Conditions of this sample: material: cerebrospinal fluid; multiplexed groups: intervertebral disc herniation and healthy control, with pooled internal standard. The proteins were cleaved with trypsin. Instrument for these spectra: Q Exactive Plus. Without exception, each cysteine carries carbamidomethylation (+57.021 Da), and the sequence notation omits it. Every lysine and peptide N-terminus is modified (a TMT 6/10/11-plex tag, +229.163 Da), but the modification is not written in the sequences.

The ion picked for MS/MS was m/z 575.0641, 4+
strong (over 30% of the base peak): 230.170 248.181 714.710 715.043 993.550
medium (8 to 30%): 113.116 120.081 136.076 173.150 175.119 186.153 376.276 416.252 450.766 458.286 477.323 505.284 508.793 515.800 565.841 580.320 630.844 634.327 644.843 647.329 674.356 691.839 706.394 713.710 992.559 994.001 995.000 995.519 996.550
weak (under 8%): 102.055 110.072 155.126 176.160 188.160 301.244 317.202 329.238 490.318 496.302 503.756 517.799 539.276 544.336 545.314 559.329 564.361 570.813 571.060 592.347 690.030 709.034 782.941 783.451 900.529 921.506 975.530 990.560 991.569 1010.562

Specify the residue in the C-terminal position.
That is lysine (K).

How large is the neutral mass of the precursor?
2296.227 Da, calculated as (m/z − 1.00728) × 4.

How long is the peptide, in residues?
13 residues long.

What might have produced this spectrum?
- VNKDDEEFRESNK 99%

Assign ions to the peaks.
  230.170 whole tag
  505.284 y_6 2+
  515.800 b_5 2+
  644.843 b_7 2+
  376.276 y_1
  120.081 imm F
  580.320 b_6 2+
  634.327 y_8 2+
  706.394 y_4
  458.286 b_4 2+
  691.839 y_9 2+
  102.055 imm E
  329.238 b_1
  301.244 a_1
  490.318 y_2